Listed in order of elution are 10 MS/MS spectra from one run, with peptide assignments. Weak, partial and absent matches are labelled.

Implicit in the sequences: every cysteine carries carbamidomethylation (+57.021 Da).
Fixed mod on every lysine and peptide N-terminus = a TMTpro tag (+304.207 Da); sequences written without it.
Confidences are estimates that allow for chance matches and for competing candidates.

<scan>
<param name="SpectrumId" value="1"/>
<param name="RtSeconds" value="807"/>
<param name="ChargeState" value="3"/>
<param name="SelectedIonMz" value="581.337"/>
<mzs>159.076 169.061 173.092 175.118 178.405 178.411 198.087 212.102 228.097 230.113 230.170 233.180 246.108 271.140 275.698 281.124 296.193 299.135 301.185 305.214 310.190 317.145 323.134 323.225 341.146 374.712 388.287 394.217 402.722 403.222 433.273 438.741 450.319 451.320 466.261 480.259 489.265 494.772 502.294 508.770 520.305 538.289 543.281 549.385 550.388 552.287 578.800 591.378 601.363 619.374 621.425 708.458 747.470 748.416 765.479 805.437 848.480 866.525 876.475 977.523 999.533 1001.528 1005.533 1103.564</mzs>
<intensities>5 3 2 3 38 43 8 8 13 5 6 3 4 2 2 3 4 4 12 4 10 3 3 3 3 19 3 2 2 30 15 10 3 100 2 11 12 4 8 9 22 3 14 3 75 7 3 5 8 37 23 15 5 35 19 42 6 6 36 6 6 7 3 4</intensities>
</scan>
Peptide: QSVEGATGSAVK (0.99)
Modifications: only the fixed ones
Elemental formula: C62[13C]14H130N16[15N]4O25
Calculated monoisotopic mass: 1740.9867 Da
Peak labels: TG internal at 159.076; AT internal at 173.092; GAT-H2O internal at 212.102; TGS-H2O internal at 228.097; GAT internal at 230.113; TGS internal at 246.108; y2++ at 275.698; cleaved tag at 305.214; ATGS internal at 317.145; b1+ at 433.273; y1+ at 451.320; b2-H2O+ at 502.294; b2+ at 520.305; y2+ at 550.388; a3+ at 591.378; b3-H2O+ at 601.363; b3+ at 619.374; y3+ at 621.425; y4+ at 708.458; y5-H2O+ at 747.470; b4+ at 748.416; y5+ at 765.479; b5+ at 805.437; a6+ at 848.480; y6+ at 866.525; b6+ at 876.475; b7+ at 977.523; b9-H2O+ at 1103.564

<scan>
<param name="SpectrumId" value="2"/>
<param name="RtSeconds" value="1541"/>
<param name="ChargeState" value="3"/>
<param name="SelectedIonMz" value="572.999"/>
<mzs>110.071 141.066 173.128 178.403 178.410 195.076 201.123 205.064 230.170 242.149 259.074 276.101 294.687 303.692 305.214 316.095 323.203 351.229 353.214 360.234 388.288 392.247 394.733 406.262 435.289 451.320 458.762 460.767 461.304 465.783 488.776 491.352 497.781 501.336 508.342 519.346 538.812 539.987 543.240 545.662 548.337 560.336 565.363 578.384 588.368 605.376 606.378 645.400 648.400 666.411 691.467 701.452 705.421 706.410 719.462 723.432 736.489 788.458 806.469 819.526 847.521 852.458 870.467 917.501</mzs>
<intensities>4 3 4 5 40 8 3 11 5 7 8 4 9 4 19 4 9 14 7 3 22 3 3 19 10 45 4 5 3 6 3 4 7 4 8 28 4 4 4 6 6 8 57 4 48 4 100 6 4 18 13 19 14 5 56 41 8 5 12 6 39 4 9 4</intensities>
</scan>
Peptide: TISLQM[+15.9949]GTNK (0.99)
Modifications: oxidation on M6
Elemental formula: C61[13C]14H131N15[15N]4O23S
Calculated monoisotopic mass: 1715.9737 Da
Peak labels: IS-CO internal at 173.128; IS internal at 201.123; M[+15.9949]G internal at 205.064; LQ internal at 242.149; QM[+15.9949] internal at 276.101; cleaved tag at 305.214; y4-H2O++ at 353.214; b1+ at 406.262; y1+ at 451.320; a2+ at 491.352; b2-H2O+ at 501.336; b2+ at 519.346; y2-NH3+ at 548.337; y2+ at 565.363; a3+ at 578.384; b3-H2O+ at 588.368; b3+ at 606.378; y3-H2O+ at 648.400; y3+ at 666.411; a4+ at 691.467; b4-H2O+ at 701.452; y4-H2O+ at 705.421; y4-NH3+ at 706.410; b4+ at 719.462; y4+ at 723.432; y5-CH4SO+ at 806.469; a5+ at 819.526; b5+ at 847.521; y5-H2O+ at 852.458; y5+ at 870.467

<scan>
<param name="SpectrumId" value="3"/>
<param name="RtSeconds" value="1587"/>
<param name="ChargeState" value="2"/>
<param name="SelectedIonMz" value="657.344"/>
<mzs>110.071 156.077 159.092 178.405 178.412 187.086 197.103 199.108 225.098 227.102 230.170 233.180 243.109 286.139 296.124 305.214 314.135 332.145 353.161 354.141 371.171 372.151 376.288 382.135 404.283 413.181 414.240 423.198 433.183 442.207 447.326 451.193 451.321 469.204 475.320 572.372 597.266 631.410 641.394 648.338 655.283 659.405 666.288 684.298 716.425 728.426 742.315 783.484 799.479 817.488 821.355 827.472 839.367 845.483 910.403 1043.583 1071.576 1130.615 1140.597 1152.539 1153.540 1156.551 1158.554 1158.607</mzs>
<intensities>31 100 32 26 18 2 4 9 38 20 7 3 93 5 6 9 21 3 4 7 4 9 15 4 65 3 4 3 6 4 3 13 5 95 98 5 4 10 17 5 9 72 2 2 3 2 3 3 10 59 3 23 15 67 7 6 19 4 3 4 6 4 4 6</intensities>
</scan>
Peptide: VAPSWPESH (0.99)
Modifications: only the fixed ones
Elemental formula: C54[13C]7H89N13[15N]2O17
Calculated monoisotopic mass: 1312.6736 Da
Peak labels: imm. H at 110.071; y1+ at 156.077; imm. W at 159.092; PE-CO internal at 199.108; y2-H2O+ at 225.098; PE internal at 227.102; y2+ at 243.109; PES-H2O internal at 296.124; cleaved tag at 305.214; PES internal at 314.135; PSW-H2O internal at 353.161; y3-H2O+ at 354.141; PSW internal at 371.171; y3+ at 372.151; a1+ at 376.288; b1+ at 404.283; WPE internal at 413.181; APSW internal at 442.207; a2+ at 447.326; y4-H2O+ at 451.193; y4+ at 469.204; b2+ at 475.320; b3+ at 572.372; PSWPE internal at 597.266; a4+ at 631.410; b4-H2O+ at 641.394; precursor-H2O++ at 648.338; y5+ at 655.283; b4+ at 659.405; PSWPES internal at 684.298; y6+ at 742.315; a5+ at 817.488; y7-H2O+ at 821.355; b5-H2O+ at 827.472; y7+ at 839.367; b5+ at 845.483; y8+ at 910.403; a7+ at 1043.583; b7+ at 1071.576; a8+ at 1130.615; b8-H2O+ at 1140.597; b8+ at 1158.607

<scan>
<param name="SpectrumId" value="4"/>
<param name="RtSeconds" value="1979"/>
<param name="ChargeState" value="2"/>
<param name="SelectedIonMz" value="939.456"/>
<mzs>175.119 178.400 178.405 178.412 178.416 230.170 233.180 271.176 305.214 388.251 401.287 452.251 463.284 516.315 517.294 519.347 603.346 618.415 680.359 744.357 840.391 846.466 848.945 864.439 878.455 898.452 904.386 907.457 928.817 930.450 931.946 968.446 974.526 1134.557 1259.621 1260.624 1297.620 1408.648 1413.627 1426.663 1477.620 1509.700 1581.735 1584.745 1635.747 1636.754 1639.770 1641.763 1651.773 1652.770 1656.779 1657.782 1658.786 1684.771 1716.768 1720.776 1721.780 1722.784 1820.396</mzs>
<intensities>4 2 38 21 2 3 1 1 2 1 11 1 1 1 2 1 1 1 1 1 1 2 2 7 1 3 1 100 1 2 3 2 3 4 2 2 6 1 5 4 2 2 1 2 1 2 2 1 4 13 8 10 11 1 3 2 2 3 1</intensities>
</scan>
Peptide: M[+15.9949]EYCGAGSVSDIIR (0.90)
Modifications: oxidation on M1
Elemental formula: C72[13C]7H129N19[15N]2O27S2
Calculated monoisotopic mass: 1876.8984 Da
Peak labels: y1+ at 175.119; y2-NH3+ at 271.176; cleaved tag at 305.214; y3+ at 401.287; b1+ at 452.251; y4+ at 516.315; b2-CH4SO+ at 517.294; y5+ at 603.346; b3-CH4SO+ at 680.359; b3+ at 744.357; b4-CH4SO+ at 840.391; y8+ at 846.466; b4+ at 904.386; precursor-CH4SO++ at 907.457; precursor-H2O++ at 930.450; b6-CH4SO+ at 968.446; y10+ at 974.526; y11+ at 1134.557; y12+ at 1297.620; y13-H2O+ at 1408.648; b11-CH4SO+ at 1413.627; y13+ at 1426.663; b11+ at 1477.620

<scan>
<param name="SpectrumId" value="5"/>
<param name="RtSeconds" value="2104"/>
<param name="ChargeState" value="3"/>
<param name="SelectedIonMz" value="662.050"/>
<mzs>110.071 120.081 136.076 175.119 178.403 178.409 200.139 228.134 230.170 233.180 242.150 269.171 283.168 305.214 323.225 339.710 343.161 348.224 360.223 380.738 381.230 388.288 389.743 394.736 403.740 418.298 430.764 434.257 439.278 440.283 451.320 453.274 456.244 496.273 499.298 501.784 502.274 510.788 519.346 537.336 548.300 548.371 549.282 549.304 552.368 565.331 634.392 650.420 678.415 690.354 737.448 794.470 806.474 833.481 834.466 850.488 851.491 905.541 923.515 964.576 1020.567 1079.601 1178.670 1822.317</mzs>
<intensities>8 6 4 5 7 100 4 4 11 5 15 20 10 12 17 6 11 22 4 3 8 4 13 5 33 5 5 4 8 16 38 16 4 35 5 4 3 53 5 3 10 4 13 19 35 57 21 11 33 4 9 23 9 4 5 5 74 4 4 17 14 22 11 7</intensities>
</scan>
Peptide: PYIQVDIGGGQTK (0.99)
Modifications: only the fixed ones
Elemental formula: C77[13C]14H148N18[15N]4O26
Calculated monoisotopic mass: 1983.1286 Da
Peak labels: imm. Y at 136.076; IGG internal at 228.134; cleaved tag at 305.214; QVD internal at 343.161; y4-H2O++ at 360.223; y1+ at 451.320; IQVD internal at 456.244; a2+ at 537.336; y2+ at 552.368; b2+ at 565.331; a3+ at 650.420; b3+ at 678.415; y4+ at 737.448; y5+ at 794.470; b4+ at 806.474; y6-H2O+ at 833.481; y6-NH3+ at 834.466; y6+ at 851.491; b5+ at 905.541; y7+ at 964.576; b6+ at 1020.567; y8+ at 1079.601; y9+ at 1178.670

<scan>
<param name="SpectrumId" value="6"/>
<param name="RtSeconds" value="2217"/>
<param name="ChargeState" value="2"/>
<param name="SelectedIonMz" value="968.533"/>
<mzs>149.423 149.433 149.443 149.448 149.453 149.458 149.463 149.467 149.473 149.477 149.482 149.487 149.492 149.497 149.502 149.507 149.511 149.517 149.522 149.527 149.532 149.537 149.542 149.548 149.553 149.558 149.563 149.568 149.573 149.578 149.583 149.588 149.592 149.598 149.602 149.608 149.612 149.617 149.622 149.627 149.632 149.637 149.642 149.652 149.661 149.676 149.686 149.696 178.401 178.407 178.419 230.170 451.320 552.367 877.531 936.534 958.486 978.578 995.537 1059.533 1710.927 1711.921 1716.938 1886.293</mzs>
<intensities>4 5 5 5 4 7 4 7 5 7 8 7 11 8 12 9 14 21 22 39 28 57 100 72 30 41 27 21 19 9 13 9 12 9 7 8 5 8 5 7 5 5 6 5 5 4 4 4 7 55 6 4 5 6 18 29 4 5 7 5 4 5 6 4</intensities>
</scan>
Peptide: M[+15.9949]LETYTPEVTK (0.35)
Peak labels: y1+ at 451.320; y2+ at 552.367; y5+ at 877.531; precursor-CH4SO++ at 936.534; b5+ at 958.486; y6+ at 978.578; b6-CH4SO+ at 995.537; b6+ at 1059.533

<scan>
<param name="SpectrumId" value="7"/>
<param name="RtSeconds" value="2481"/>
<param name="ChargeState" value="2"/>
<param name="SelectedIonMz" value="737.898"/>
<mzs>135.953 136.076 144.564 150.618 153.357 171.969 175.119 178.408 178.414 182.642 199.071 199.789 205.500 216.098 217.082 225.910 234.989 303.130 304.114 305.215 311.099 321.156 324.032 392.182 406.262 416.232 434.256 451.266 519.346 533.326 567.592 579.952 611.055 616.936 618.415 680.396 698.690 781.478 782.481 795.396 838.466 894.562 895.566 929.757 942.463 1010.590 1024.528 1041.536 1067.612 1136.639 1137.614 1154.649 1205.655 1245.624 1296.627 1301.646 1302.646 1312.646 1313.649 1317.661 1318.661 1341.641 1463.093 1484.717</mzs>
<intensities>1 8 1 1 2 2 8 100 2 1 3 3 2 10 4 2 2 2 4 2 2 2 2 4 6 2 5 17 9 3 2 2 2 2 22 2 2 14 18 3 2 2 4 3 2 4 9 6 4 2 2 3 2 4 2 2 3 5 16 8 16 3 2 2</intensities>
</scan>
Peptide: EVFGTADLYR (0.99)
Modifications: only the fixed ones
Elemental formula: C61[13C]7H104N14[15N]2O20
Calculated monoisotopic mass: 1473.7788 Da
Peak labels: imm. Y at 136.076; y1+ at 175.119; cleaved tag at 305.215; y2-NH3+ at 321.156; a1+ at 406.262; b1+ at 434.256; y3+ at 451.266; b2+ at 533.326; b3+ at 680.396; y7+ at 795.396; b5+ at 838.466; y8+ at 942.463; b7+ at 1024.528; y9+ at 1041.536; b8+ at 1137.614

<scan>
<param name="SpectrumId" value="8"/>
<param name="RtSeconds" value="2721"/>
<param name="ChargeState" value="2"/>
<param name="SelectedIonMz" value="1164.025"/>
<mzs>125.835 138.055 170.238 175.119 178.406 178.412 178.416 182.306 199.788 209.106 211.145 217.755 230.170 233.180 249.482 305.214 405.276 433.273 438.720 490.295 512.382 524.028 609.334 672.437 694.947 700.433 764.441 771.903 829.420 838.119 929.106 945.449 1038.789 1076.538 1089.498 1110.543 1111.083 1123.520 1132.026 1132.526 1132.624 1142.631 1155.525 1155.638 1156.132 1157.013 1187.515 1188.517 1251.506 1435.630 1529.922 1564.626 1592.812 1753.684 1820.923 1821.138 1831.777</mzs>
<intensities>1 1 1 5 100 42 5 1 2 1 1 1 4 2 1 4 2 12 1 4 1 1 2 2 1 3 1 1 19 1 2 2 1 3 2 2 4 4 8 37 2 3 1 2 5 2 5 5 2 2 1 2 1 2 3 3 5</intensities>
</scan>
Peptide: QGPLCTDCM[+15.9949]DGYFSSLR (0.85)
Modifications: oxidation on M9
Elemental formula: C91[13C]7H152N24[15N]2O33S3
Calculated monoisotopic mass: 2326.0353 Da
Peak labels: y1+ at 175.119; cleaved tag at 305.214; a1+ at 405.276; b1+ at 433.273; b2+ at 490.295; y5+ at 609.334; a4+ at 672.437; b4+ at 700.433; y7+ at 829.420; b7+ at 1076.538; precursor-CH4SO++ at 1132.026; y10-CH4SO+ at 1187.515; y10-CH4SO+ 13C at 1188.517; y10+ at 1251.506

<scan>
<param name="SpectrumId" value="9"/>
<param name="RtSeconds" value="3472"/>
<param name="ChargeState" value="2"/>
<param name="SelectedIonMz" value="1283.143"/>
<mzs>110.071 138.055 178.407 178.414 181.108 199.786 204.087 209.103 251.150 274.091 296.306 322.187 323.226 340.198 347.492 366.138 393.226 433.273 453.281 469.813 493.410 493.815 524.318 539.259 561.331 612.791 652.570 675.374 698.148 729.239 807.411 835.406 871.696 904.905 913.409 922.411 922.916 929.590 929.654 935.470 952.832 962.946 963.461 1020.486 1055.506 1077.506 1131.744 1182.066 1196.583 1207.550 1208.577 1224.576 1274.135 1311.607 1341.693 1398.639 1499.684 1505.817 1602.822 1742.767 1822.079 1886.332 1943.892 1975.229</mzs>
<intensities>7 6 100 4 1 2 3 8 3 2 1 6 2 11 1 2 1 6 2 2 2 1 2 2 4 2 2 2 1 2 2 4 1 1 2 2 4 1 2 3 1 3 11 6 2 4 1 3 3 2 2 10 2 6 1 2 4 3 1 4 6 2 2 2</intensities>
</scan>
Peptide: QQNCQGGFSSTQDTVVALHAL (0.99)
Modifications: only the fixed ones
Elemental formula: C102[13C]7H174N30[15N]2O37S
Calculated monoisotopic mass: 2564.2614 Da
Peak labels: imm. H at 110.071; y3-H2O+ at 322.187; y3+ at 340.198; ALHA internal at 393.226; b1+ at 433.273; y4+ at 453.281; y5+ at 524.318; b2+ at 561.331; b3+ at 675.374; a4+ at 807.411; b4+ at 835.406; a5+ at 935.470; b5+ at 963.461; b6+ at 1020.486; b7+ at 1077.506; b19++ at 1182.066; a8+ at 1196.583; b8-NH3+ at 1207.550; b20-H2O++ at 1208.577; b8+ at 1224.576; precursor-H2O++ at 1274.135; b9+ at 1311.607; y13+ at 1341.693; b10+ at 1398.639; b11+ at 1499.684; y16+ at 1602.822; b13+ at 1742.767

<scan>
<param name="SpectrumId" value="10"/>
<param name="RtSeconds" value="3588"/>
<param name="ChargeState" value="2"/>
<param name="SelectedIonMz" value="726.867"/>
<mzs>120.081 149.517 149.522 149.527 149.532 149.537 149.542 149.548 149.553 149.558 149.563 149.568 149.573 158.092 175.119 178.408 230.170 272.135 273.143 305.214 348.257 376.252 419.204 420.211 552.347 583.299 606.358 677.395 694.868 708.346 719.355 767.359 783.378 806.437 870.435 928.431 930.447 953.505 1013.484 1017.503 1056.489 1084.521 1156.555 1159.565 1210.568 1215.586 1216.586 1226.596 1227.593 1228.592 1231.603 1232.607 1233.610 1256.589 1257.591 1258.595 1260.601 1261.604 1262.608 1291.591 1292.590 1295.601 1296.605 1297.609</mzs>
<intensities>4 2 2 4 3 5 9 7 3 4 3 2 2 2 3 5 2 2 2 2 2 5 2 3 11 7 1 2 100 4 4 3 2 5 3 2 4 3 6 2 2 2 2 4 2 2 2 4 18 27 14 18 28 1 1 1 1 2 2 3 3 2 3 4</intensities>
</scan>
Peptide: AM[+15.9949]FAEFFGGR (0.90)
Modifications: oxidation on M2
Elemental formula: C61[13C]7H98N14[15N]2O17S
Calculated monoisotopic mass: 1451.7192 Da
Peak labels: imm. F at 120.081; y1-NH3+ at 158.092; y1+ at 175.119; y3-NH3+ at 272.135; cleaved tag at 305.214; a1+ at 348.257; b1+ at 376.252; y4-NH3+ at 419.204; y5+ at 583.299; b3-CH4SO+ at 606.358; b4-CH4SO+ at 677.395; precursor-CH4SO++ at 694.868; y7+ at 783.378; b5-CH4SO+ at 806.437; b5+ at 870.435; y8+ at 930.447; b6-CH4SO+ at 953.505; y9-CH4SO+ at 1013.484; b6+ at 1017.503; b9-H2O+ at 1260.601; b9-H2O+ 13C at 1261.604; b9-H2O+ 13C2 at 1262.608

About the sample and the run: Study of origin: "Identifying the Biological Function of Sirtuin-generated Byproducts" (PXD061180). The biological material was derived from Homo sapiens. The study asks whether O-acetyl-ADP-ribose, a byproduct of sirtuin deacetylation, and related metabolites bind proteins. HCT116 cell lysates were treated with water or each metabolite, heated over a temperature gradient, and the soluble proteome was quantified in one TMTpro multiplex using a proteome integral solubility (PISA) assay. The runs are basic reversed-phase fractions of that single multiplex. Proteolysis was carried out with trypsin. MS/MS on Orbitrap Fusion Lumos, fragmentation by HCD.